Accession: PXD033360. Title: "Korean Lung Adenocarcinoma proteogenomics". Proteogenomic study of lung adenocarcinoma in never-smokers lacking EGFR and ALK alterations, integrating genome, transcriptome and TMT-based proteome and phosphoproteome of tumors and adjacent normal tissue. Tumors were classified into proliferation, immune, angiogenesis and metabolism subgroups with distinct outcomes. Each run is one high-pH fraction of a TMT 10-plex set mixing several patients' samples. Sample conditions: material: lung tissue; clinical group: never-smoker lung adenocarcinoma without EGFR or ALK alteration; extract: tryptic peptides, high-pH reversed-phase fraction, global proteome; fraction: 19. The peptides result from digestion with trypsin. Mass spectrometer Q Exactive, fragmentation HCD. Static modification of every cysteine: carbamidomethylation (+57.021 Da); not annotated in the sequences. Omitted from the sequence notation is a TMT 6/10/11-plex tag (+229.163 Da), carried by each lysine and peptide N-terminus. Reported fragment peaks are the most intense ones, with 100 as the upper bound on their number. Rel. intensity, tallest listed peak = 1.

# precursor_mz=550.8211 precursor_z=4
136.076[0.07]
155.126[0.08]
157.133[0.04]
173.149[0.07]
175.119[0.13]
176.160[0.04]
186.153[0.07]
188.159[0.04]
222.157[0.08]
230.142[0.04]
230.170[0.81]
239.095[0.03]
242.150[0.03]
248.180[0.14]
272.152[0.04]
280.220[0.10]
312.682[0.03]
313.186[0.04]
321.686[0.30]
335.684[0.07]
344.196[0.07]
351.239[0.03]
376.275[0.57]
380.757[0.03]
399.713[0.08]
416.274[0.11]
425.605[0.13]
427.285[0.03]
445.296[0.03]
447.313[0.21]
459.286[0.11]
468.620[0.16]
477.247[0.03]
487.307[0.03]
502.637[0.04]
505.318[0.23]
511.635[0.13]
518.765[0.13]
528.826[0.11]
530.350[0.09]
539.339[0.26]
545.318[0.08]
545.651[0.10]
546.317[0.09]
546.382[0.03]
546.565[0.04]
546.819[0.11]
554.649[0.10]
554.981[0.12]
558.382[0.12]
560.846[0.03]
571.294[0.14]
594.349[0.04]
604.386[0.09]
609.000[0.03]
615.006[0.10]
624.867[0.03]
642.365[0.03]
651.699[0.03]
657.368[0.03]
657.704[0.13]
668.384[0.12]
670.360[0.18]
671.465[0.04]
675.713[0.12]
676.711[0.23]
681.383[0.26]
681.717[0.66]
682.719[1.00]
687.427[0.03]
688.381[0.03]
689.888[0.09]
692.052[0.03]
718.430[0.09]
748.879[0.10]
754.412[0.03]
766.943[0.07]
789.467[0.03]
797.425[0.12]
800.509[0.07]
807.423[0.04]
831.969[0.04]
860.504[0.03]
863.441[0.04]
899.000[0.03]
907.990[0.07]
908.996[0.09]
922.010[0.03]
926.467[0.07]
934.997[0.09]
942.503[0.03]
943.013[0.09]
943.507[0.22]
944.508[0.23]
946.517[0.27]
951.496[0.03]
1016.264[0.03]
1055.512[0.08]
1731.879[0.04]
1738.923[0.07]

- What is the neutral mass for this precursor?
  Mass (neutral) 2199.255 Da, computed as (m/z − 1.00728) × 4.

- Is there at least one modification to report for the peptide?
  No modifications to list.

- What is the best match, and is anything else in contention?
  KNSKEEEEYK
Reliability: 0.99

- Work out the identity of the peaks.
  Imm-Y (136.076), cleaved tag (230.170), b2^2 (351.239), y1 (376.275), b5^3 (425.605), b6^3 (468.620), b7^3 (511.635), y2 (539.339), p-H2O^4 (546.317), p-NH3^4 (546.565), b8^3 (554.649), b8^3 iso1 (554.981), b9^3 (609.000), y3 (668.384), b7^2 (766.943), y4 (797.425), y9^2 (807.423), y5 (926.467), y6 (1055.512)

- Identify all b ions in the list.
  b2, b5, b6, b7, b8 and b9.